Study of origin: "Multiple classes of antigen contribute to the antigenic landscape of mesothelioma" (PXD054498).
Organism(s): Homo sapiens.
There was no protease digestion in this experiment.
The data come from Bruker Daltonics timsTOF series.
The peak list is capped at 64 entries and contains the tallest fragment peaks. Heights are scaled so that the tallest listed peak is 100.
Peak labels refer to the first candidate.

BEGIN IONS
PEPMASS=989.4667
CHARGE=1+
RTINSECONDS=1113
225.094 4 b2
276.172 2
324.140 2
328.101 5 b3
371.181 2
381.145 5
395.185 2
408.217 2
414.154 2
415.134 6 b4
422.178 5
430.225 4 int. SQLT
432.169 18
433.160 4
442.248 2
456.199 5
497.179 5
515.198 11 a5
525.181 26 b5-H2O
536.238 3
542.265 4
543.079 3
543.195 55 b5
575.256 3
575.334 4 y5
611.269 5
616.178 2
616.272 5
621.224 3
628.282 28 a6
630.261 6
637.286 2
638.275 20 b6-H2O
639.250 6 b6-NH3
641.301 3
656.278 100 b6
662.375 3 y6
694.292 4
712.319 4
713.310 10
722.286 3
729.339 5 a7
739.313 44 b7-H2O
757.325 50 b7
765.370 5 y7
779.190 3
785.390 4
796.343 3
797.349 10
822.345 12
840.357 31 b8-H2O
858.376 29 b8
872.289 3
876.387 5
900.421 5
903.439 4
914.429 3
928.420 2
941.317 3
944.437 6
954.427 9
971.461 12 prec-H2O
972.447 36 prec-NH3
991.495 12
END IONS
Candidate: SHCSQLTTL
Conf.: high, 99%
Close rivals: none in contention
Mods: none | Formula: C40H68N12O15S | Calculated mass: 988.4648 Da | Bonds covered: 7 of 8 | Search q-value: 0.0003 | Species: Homo sapiens | Precursor neutral mass: 988.459 Da